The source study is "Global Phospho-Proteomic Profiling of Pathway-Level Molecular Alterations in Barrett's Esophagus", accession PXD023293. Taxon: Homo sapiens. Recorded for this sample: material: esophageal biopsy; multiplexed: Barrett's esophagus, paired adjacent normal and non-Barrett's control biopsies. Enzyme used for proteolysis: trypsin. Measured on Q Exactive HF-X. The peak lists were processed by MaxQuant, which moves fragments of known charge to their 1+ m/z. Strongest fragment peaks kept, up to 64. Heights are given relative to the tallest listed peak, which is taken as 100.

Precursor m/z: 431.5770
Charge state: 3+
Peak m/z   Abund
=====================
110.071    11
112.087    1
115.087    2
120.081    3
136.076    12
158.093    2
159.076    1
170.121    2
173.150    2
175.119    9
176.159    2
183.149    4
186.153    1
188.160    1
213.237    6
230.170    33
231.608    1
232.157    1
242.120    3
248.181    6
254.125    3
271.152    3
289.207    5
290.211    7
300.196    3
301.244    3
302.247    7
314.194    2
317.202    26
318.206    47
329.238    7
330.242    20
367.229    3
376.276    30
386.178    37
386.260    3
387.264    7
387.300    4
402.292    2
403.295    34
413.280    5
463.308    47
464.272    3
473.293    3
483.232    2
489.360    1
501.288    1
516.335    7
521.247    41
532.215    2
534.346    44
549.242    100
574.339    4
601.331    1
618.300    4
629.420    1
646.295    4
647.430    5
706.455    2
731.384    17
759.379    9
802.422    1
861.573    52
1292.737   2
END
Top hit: NRDYPLASK[+229.1629]
Confidence: very strong
Chemical formula: C54[13C]4H94N15[15N]O17 | Precursor error: +0.3 ppm | Explained intensity: 56% | Backbone bonds with an ion: 7 of 8
Marked peaks: R-NH3 immonium (112.087), Y immonium (136.076), int. AS (159.076), whole tag (230.170), y2^2 (232.157), b2-NH3 (254.125), b2 (271.152), y1 (376.276), b3 (386.178), y2 (463.308), y3-H2O (516.335), a4 (521.247), b4-NH3 (532.215), y3 (534.346), b4 (549.242), a5 (618.300), y4-H2O (629.420), b5 (646.295), y4 (647.430), a6 (731.384), b6 (759.379)